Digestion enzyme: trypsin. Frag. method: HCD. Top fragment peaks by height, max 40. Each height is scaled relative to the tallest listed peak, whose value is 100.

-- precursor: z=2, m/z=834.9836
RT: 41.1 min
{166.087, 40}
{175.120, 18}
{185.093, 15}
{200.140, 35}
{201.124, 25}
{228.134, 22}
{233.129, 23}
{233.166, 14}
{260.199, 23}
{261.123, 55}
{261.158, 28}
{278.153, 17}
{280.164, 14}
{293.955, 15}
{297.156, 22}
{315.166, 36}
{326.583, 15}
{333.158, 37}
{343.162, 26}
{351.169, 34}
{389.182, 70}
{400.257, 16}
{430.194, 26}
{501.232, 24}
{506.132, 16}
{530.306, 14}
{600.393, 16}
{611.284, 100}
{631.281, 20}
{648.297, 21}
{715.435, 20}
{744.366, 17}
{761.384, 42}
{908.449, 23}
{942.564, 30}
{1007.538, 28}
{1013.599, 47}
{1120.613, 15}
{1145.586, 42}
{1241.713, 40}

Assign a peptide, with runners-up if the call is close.
LSNIDLANIDLNLIK (high)

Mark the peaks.
y_2 (260.199) | y_6 (715.435) | y_8 (942.564) | y_9 (1013.599) | y_11 (1241.713) | b_2 (201.124) | b_3 (315.166) | b_3-H2O (297.156) | int. NID (343.162) | int. SNID (430.194)

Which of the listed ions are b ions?
b2 and b3.